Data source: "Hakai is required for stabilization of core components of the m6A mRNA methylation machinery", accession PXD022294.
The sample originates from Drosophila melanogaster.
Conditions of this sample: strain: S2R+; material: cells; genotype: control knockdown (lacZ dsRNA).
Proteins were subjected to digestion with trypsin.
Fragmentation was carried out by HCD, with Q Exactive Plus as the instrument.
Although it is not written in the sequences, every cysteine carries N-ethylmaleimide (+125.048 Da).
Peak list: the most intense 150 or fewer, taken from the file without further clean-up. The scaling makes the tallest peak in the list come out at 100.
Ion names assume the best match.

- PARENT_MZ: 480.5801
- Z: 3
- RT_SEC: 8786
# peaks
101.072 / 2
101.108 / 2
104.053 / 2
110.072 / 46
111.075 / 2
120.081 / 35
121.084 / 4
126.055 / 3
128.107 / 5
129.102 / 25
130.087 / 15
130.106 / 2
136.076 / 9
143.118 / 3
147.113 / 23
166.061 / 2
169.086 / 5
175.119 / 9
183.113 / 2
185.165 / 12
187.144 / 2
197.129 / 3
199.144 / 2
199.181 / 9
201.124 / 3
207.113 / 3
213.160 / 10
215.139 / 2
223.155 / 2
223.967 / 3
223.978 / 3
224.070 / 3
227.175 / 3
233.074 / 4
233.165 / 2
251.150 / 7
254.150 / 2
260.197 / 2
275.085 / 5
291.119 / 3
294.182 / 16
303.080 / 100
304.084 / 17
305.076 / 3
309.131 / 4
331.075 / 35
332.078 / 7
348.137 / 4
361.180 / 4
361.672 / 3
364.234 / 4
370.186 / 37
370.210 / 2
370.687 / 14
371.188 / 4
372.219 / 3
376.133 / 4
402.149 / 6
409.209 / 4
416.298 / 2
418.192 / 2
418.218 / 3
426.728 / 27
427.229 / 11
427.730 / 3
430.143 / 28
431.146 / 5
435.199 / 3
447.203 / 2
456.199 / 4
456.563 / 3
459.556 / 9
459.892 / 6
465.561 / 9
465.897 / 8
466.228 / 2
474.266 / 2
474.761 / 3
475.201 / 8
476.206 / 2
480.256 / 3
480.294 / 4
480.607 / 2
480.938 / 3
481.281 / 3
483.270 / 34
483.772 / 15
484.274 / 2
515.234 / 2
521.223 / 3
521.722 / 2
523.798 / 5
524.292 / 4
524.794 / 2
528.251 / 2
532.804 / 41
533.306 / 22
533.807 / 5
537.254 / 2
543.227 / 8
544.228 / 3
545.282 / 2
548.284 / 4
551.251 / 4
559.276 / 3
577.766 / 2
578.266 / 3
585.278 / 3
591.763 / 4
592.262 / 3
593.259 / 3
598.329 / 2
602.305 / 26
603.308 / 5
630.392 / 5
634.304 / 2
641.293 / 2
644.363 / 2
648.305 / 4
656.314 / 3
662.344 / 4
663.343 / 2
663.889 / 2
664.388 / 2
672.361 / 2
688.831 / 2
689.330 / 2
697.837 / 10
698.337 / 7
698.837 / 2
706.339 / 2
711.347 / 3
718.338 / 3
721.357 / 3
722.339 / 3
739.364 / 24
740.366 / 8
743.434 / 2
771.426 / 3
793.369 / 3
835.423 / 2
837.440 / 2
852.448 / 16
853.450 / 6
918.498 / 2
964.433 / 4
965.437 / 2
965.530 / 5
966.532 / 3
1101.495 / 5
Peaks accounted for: 147.113: y1, 294.182: y2, 545.282: y4, 602.305: y5, 739.364: y6, 370.186: y6 2+, 852.448: y7, 426.728: y7 2+, 965.530: y8, 483.270: y8 2+, 532.804: y9 2+, 376.133: b2, 475.201: b3, 129.102: y1-H2O, 130.087: y1-NH3, 585.278: y5-NH3, 722.339: y6-NH3, 361.672: y6-NH3 2+, 835.423: y7-NH3, 418.218: y7-NH3 2+, 474.761: y8-NH3 2+, 524.292: y9-NH3 2+, 348.137: a2, 447.203: a3, 185.165: internal VI-CO, 199.181: internal IL-CO, 213.160: internal VI, 223.155: internal LH-CO, 227.175: internal IL, 251.150: internal LH, 309.131: internal HGN, 364.234: internal ILH, 456.199: internal GNHF, 101.108: K immonium, 110.072: H immonium, 120.081: F immonium, 111.075: H immonium isotope, 121.084: F immonium isotope, 130.106: y1-H2O isotope, 370.687: y6 2+ isotope, 371.188: y6 2+ 2nd isotope, 427.229: y7 2+ isotope, 427.730: y7 2+ 2nd isotope, 476.206: b3 isotope, 483.772: y8 2+ isotope, 484.274: y8 2+ 2nd isotope, 524.794: y9-NH3 2+ isotope, 533.306: y9 2+ isotope, 533.807: y9 2+ 2nd isotope, 603.308: y5 isotope, 740.366: y6 isotope, 853.450: y7 isotope, 966.532: y8 isotope
Possible peptides:
* CFVILHGNHFK	confident, 99%
Calculated monoisotopic mass: 1438.7180 Da | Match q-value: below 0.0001 | Taxon: Drosophila melanogaster | Neutral mass: 1438.718 Da